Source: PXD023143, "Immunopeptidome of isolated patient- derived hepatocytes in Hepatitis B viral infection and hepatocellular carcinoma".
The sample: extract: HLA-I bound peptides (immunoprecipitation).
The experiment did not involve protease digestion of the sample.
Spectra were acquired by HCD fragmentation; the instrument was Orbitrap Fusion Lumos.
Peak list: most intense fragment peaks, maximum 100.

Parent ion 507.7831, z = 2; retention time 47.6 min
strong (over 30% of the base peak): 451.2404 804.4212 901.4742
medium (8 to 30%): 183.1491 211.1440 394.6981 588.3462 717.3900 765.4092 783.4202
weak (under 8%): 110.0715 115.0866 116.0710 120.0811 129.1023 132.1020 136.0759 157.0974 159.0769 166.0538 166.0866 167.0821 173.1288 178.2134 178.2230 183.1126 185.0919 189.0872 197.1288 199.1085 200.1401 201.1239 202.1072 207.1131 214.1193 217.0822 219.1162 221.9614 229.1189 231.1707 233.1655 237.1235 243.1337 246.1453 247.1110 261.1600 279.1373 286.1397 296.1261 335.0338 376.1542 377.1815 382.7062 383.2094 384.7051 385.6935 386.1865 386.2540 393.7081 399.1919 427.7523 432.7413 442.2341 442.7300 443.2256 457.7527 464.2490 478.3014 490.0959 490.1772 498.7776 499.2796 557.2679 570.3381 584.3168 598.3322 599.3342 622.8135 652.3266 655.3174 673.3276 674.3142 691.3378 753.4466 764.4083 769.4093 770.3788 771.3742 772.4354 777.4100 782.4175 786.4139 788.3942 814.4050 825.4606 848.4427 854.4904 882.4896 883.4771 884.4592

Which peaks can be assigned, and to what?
[(132.1020, "y1"), (246.1453, "y2"), (588.3462, "y5"), (717.3900, "y6"), (804.4212, "y7"), (901.4742, "y8"), (451.2404, "y8^2"), (211.1440, "b2"), (442.2341, "b8^2"), (229.1189, "y2-NH3"), (570.3381, "y5-H2O"), (786.4139, "y7-H2O"), (393.7081, "y7-H2O^2"), (442.7300, "y8-NH3^2"), (183.1491, "a2"), (498.7776, "precursor-H2O^2"), (157.0974, "int PS-CO"), (167.0821, "int PS-H2O"), (185.0919, "int PS"), (189.0872, "int SE-CO"), (214.1193, "int VN"), (217.0822, "int SE"), (557.2679, "int PSESR")]

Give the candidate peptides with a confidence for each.
LPSESRVNI
Probability: 0.99